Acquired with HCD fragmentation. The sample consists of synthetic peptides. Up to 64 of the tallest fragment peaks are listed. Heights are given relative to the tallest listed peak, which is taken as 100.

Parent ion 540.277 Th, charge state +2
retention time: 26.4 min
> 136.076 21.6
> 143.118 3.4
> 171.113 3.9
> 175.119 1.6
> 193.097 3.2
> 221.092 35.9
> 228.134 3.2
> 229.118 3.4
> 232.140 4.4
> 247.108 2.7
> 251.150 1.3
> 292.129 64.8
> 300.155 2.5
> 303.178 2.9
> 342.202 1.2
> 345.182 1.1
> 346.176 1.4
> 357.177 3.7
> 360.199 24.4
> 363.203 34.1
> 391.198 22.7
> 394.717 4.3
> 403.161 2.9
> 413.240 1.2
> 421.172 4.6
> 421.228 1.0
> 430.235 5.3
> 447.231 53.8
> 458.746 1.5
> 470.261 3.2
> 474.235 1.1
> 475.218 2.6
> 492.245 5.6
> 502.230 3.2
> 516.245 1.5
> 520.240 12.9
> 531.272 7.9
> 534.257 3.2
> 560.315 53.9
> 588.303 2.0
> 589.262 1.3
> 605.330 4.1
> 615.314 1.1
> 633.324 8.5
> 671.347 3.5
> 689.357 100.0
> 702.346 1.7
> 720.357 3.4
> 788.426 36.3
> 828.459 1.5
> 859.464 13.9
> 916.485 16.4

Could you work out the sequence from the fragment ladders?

Neutral mass 1078.539 Da (precursor m/z 540.277, 2+).

The y ladder begins at 19.018 (water plus a proton) and is read from the C-terminus:
y1 175.119: +156.101 = R
y2 232.140: +57.021 = G
y3 303.178: +71.038 = A
y4 360.199: +57.021 = G
y5 447.231: +87.032 = S
y6 560.315: +113.084 = L/I
y7 689.357: +129.042 = E
y8 788.426: +99.069 = V
y9 859.464: +71.038 = A
y10 916.485: +57.021 = G
Gap from the last y ion to MH+: 163.06 = Y

In the b series, reading runs from the N-terminus and begins at a proton (1.007):
b2 221.092: +220.085 = a gap that could be G + Y
b3 292.129: +71.037 = A
b4 391.198: +99.069 = V
b5 520.240: +129.042 = E
b6 633.324: +113.084 = L/I
b7 720.357: +87.033 = S

Answer: the peptide is YGAVELSGAGR, with calculated mass 1078.541 Da. The masses do not tell L from I, so that choice is not read from the ladders.

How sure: 0.99
Peak identities: 689.36: y7, 292.13: b3, 560.32: y6, 447.23: y5, 788.43: y8, 221.09: b2, 363.20: a4, 360.20: y4, 391.20: b4, 136.08: immonium Y, 916.49: y10, 859.46: y9, 520.24: b5, 633.32: b6, 531.27: p-H2O^2, 492.25: a5, 430.24: y9^2, 232.14: y2, 394.72: y8^2, 605.33: a6, 171.11: internal AV, 357.18: internal GAVE, 671.35: y7-H2O, 229.12: internal VE, 720.36: b7, 143.12: internal AV-CO, 502.23: b5-H2O, 228.13: internal GAV, 193.10: a2, 303.18: y3, 300.16: internal AVE, 702.35: b7-H2O, 175.12: y1, 458.75: y10^2, 413.24: internal AVEL, 342.20: internal VEL, 345.18: y7^2, 615.31: b6-H2O, 421.23: y9-H2O^2